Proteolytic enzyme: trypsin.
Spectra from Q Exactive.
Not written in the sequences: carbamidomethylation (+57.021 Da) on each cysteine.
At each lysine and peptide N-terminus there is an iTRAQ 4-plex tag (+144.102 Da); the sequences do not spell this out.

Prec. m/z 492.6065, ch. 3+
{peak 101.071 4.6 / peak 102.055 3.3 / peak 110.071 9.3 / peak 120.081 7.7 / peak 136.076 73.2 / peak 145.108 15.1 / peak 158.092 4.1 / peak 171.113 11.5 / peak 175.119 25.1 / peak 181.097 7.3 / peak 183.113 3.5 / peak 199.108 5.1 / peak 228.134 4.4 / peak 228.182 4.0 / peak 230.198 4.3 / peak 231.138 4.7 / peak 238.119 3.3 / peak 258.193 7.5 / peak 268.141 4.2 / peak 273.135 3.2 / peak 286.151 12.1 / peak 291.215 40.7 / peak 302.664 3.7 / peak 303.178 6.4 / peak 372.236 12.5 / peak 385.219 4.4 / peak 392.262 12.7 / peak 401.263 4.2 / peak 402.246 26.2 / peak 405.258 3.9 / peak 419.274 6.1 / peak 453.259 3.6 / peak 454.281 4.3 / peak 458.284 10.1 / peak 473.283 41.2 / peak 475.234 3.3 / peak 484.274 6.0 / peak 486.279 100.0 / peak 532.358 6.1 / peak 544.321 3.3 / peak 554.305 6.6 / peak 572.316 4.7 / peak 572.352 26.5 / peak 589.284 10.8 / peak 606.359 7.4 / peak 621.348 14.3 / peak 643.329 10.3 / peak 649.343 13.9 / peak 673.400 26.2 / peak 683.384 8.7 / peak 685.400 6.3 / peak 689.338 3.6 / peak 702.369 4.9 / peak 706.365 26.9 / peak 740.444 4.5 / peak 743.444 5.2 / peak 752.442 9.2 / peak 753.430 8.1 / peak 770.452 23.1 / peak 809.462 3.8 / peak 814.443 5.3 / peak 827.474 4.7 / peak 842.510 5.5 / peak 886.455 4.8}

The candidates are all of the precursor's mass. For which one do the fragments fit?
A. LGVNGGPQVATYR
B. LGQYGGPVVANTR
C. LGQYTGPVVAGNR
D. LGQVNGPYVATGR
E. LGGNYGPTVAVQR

LGGNYGPTVAVQR, option E.

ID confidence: very strong, 99%
Annotation:
  101.07 imm Q
  136.08 imm Y
  145.11 whole tag
  158.09 y_1-17
  171.11 internal-VA
  175.12 y_1
  181.10 internal-PT-18
  199.11 internal-PT
  228.13 internal-VQ
  230.20 a_1
  258.19 b_1
  286.15 y_2-17
  303.18 y_2
  372.24 b_3
  385.22 y_3-17
  402.25 y_3
  458.28 a_4
  473.28 y_4
  486.28 b_4
  572.35 y_5
  621.35 a_5
  649.34 b_5
  673.40 y_6
  689.34 b_6-17
  706.37 b_6
  752.44 y_7-18
  753.43 y_7-17
  770.45 y_7
  809.46 y_8-18
  827.47 y_8
  886.46 b_8-18